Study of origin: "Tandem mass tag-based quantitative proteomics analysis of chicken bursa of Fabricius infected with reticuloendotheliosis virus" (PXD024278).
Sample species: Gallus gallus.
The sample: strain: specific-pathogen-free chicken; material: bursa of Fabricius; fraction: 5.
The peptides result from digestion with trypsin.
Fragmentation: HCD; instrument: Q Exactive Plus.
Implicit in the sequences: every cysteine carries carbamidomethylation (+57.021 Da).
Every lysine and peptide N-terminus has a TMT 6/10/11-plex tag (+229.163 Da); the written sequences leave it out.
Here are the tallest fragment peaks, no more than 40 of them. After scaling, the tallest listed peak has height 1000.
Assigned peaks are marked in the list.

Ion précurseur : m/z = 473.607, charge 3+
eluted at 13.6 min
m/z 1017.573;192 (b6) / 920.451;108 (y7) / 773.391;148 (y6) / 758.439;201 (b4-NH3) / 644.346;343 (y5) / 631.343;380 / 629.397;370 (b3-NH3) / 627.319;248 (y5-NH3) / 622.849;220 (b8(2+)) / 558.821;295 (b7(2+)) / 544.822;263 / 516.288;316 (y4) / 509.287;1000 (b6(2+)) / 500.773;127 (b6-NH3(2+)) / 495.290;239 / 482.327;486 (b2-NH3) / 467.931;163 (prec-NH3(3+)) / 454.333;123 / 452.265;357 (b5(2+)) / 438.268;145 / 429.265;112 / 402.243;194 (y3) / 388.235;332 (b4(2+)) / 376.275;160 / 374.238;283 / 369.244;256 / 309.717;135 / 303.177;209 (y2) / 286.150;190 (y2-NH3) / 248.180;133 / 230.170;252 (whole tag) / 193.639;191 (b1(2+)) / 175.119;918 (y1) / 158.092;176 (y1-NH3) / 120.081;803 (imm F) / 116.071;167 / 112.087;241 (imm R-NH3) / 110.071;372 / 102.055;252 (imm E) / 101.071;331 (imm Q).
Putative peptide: RLFEQNVQR
Probability correct: 0.99
Elemental formula: C59[13C]4H104N19[15N]O17
Calculated mass: 1417.7993 Da
Cleavages seen: 8 of 8
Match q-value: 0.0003
Neutral mass: 1417.799 Da
Order not shown by the fragments: none